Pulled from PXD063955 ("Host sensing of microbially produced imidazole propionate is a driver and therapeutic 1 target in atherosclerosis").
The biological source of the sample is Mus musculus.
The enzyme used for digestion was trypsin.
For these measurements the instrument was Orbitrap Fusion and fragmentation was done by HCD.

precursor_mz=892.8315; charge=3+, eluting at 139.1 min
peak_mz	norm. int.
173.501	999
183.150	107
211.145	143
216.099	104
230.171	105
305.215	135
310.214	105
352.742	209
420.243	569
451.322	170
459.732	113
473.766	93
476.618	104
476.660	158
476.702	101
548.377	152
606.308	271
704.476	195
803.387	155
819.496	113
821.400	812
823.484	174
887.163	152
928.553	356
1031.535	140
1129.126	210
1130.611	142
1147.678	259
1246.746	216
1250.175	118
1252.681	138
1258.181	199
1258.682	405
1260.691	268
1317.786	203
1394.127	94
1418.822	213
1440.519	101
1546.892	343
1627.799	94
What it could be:
* (tmtpro)-N(deam)GESQPLVQTAVTNIDRPK(tmtpro), 0.99
PTMs: a TMTpro tag on the N-terminus, deamidation on N1 and a TMTpro tag on K19
Elemental formula: C103[13C]14H196N28[15N]4O38
Calculated mass: 2675.4739 Da
Mass error: -0.5 ppm
Intensity explained: 65%
Neutral mass: 2675.473 Da
Residues whose order the peaks leave open: G2-E3, S4-Q5, P6-L7, T13-I15
Matched peaks: int PL-CO (183.150); int PL (211.145); int SQ (216.099); intact tag (305.215); int PLV (310.214); y3^2+ (352.742); b1 (420.243); y1 (451.322); y2 (548.377); b3 (606.308); y3 (704.476); b5-H2O (803.387); y4 (819.496); b5 (821.400); y12^2+ (823.484); prec-NH3^3+ (887.163); y14^2+ (928.553); b7 (1031.535); y18^2+ (1129.126); b8 (1130.611); y7 (1147.678); y8 (1246.746); y9 (1317.786); y10 (1418.822); y11 (1546.892)